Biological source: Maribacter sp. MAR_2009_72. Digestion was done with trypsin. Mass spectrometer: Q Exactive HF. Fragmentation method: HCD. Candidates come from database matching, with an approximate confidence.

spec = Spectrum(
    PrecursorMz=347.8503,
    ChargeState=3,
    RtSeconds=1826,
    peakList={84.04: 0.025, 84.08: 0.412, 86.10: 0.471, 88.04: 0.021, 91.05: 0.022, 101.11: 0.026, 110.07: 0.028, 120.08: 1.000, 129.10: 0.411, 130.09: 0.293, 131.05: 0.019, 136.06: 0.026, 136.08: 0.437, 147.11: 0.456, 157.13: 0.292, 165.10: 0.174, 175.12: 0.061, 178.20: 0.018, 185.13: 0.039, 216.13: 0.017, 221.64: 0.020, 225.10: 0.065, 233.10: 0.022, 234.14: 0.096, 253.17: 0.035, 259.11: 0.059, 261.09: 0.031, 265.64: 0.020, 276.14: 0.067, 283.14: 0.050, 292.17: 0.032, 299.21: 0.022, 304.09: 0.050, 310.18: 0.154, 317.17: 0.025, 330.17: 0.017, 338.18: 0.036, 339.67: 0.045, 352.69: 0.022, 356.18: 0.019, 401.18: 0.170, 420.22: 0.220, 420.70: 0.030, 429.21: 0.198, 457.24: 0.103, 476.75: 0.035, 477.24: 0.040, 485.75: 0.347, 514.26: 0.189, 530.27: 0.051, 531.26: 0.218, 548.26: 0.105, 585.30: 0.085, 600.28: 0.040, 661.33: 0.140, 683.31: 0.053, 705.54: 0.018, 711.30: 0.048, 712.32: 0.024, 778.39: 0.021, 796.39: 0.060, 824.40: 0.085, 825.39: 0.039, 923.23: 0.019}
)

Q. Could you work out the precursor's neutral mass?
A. 1040.529 Da, the result of (m/z minus 1.00728) times 3.

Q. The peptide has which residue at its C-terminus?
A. Lysine (K).

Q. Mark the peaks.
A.
immonium E-H2O 84.04
immonium K-NH3 84.08
immonium L/I 86.10
immonium D 88.04
immonium K 101.11
immonium F 120.08
y1-H2O 129.10
y1-NH3 130.09
immonium Y 136.08
y1 147.11
a2 157.13
b2 185.13
y2-H2O 292.17
y2 310.18
int. RED 401.18
y6-NH3 2+ 420.70
y6 2+ 429.21
y3 457.24
y7-H2O 2+ 476.75
y7-NH3 2+ 477.24
y7 2+ 485.75
int. LRED 514.26
b5 585.30

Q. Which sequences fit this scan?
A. ALREDFYK [98%]

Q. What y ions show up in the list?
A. y1, y2, y3, y6 and y7.

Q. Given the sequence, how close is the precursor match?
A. Theory gives m/z 347.8503; the error is then 0.0 ppm.